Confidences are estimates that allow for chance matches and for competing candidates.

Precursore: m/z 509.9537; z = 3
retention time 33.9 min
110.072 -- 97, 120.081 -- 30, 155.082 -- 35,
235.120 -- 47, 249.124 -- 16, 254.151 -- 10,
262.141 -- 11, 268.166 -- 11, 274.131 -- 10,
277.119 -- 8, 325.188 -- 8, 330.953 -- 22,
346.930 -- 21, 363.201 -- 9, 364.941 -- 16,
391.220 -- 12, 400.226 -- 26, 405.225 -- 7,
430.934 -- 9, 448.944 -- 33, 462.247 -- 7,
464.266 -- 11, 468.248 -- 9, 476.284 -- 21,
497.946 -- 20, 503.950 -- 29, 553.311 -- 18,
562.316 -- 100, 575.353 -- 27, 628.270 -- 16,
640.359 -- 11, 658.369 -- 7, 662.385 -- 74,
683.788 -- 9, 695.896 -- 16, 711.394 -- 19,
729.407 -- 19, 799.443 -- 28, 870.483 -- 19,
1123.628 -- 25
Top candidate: HPGIPGVAHSVISTR (very high)
Chemical formula: C67H110N22O19 | Calculated mass: 1526.8318 Da | Precursor mass error: +4.9 ppm | Explained intensity: 77% | Cleavages seen: 9 of 14 | Protein: Nuclear factor 1 B-type (NFIB, O00712) | Location: 344-358 | Taxon: Homo sapiens | Neutral mass: 1526.839 Da
Fragment ions: immonium H 110.072, int. PG 155.082, b2 235.120, int. PGV 254.151, int. PGI 268.166, b3-H2O 274.131, int. GIPG 325.188, y3 363.201, y7-H2O++ 391.220, y7++ 400.226, b4 405.225, int. PGVAH 462.247, y14+++ 464.266, b10-H2O++ 468.248, y4 476.284, parent-H2O+++ 503.950, y11-H2O++ 553.311, y11++ 562.316, y5 575.353, b7-H2O 640.359, b7 658.369, y6 662.385, y14++ 695.896, b8-H2O 711.394, b8 729.407, y7 799.443, y8 870.483, y11 1123.628

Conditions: The sample material stems from Homo sapiens. Fragmentation technique: HCD.